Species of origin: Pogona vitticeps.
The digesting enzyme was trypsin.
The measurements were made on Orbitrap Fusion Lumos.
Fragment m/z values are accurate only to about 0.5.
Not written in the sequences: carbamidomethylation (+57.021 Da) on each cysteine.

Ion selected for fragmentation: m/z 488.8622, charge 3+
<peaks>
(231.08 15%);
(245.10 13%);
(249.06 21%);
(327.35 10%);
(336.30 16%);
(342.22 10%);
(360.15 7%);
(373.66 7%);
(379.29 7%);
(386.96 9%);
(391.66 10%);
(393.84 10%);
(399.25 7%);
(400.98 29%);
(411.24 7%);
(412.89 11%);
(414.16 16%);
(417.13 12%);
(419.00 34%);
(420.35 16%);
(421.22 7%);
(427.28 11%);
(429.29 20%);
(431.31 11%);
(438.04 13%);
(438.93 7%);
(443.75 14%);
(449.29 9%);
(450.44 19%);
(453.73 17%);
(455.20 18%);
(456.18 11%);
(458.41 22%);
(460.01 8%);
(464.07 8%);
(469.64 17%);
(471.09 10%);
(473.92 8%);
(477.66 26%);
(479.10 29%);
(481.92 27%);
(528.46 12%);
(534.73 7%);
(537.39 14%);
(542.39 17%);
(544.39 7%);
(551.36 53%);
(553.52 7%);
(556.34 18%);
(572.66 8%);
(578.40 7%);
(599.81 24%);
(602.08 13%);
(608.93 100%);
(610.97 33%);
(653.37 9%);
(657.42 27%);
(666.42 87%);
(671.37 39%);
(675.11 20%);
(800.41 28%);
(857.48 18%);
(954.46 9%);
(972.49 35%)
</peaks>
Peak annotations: y2-H2O 231.08 | y2 249.06 | b6-H2O++ 327.35 | b6++ 336.30 | b7-H2O++ 391.66 | a4 399.25 | b7++ 400.98 | b8-H2O++ 420.35 | b4 427.28 | b8++ 429.29 | b10-H2O++ 542.39 | b10++ 551.36 | b5 556.34 | b11-H2O++ 599.81 | b11++ 608.93 | b6-H2O 653.37 | b12-H2O++ 657.42 | b12++ 666.42 | b6 671.37 | b7 800.41 | b8 857.48 | b9-H2O 954.46 | b9 972.49
Best candidate: KRAAEDEGDEDDD - 99%
Molecular formula: C55H85N17O30; Calculated monoisotopic mass: 1463.5648 Da; Bond coverage: 9 of 12; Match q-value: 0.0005; Protein match: Acidic leucine-rich nuclear phosphoprotein 32 family member (ANP32E, A0A6J0U6F7); Position in protein: 249-261; Organism: Pogona vitticeps; Precursor neutral mass: 1463.565 Da